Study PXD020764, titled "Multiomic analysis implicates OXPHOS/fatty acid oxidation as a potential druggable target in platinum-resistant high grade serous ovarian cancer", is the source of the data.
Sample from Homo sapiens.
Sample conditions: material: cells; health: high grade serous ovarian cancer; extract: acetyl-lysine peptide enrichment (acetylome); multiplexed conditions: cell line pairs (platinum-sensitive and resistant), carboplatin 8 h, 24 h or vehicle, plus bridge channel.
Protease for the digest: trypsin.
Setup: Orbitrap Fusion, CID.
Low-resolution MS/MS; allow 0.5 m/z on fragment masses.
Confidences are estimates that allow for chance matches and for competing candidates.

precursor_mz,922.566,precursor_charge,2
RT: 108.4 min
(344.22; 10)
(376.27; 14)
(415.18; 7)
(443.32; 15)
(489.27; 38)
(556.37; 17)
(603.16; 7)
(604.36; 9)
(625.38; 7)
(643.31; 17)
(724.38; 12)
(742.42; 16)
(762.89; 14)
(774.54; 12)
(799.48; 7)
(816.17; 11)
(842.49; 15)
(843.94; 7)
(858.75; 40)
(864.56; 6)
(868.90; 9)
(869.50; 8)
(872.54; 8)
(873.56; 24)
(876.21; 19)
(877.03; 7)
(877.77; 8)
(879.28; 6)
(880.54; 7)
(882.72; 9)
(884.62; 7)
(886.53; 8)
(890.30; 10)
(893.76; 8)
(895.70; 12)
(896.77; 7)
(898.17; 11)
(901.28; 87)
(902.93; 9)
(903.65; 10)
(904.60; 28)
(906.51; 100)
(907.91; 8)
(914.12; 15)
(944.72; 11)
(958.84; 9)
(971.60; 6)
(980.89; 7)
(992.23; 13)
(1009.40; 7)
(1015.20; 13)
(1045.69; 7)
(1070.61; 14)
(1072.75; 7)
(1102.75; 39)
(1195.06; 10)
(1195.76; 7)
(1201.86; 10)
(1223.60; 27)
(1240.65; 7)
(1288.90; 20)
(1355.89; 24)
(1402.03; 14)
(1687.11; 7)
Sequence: [TMT6plex]-NVLSVGTAVK[Acetyl]DLK[TMT6plex]
Match confidence: high, 99%
PTMs: a TMT 6/10/11-plex tag on the N-terminus, acetylation on K10 and a TMT 6/10/11-plex tag on K13
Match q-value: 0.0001
Source protein: Protein NPAT (NPAT, Q14207)
Measured neutral mass: 1843.117 Da
Residues whose order the peaks leave open: none
What each peak is:
m/z 344.22: b1
m/z 376.27: y1
m/z 415.18: a2
m/z 443.32: b2
m/z 489.27: y2
m/z 556.37: b3
m/z 604.36: y3
m/z 625.38: b4-H2O
m/z 643.31: b4
m/z 724.38: b5-H2O
m/z 742.42: b5
m/z 774.54: y4
m/z 799.48: b6
m/z 872.54: a7
m/z 873.56: y5
m/z 944.72: y6
m/z 971.60: b8
m/z 1045.69: y7
m/z 1070.61: b9
m/z 1102.75: y8
m/z 1201.86: y9
m/z 1223.60: b10-NH3
m/z 1240.65: b10
m/z 1288.90: y10
m/z 1355.89: b11
m/z 1402.03: y11